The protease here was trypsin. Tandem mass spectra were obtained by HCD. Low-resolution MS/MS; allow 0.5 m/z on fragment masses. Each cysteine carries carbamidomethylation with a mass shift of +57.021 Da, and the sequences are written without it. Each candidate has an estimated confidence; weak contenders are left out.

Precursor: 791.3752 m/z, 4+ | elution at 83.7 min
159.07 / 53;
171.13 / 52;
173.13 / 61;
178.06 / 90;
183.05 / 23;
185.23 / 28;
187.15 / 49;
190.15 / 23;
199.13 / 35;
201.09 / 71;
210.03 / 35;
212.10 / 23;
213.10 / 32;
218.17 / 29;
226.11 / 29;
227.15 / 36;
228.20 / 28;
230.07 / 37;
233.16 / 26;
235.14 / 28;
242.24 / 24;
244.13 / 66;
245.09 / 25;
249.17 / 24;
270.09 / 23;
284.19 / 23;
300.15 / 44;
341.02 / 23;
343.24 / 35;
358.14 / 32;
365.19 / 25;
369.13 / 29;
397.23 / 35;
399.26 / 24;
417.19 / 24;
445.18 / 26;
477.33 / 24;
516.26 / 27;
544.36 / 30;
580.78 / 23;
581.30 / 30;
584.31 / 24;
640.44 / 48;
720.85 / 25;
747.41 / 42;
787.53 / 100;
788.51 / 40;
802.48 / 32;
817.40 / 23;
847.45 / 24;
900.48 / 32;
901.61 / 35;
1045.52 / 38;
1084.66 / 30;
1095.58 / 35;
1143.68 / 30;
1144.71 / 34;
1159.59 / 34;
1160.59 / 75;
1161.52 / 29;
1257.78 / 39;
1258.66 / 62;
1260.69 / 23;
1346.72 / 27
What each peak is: b3++ = 171.13, y2 = 218.17, b2-H2O = 226.11, b2-NH3 = 227.15, b2 = 244.13, y5 = 477.33, y11++ = 580.78, b6 = 640.44, y14++ = 747.41, b7 = 787.53, b7 M+1 = 788.51, y8 = 802.48, y16++ = 847.45, b8 = 900.48, y10 = 1045.52, b10 = 1143.68, y11 = 1160.59, y11 M+1 = 1161.52, b11 = 1257.78, y13 = 1346.72
Match: KDPEGLFLQDNIVAEFSVDENGHMSATAK (good); else KDPEGLFLQDNIVAEFSVDETGQMSATAK plus a sodium ion in place of a proton (+21.982 Da), site not determined (speculative)
Modified residues: none
Molecular formula: C137H212N36O48S
Intensity explained: 36%
Bond coverage: 15 of 28
Neutral mass: 3161.472 Da
Order not fixed by the main ion series: K1-D2, E4-L6, Q9-D10, I12-V13, A14-E15, S17-V18, E20-N21, G22-M24, S25-T27, A28-K29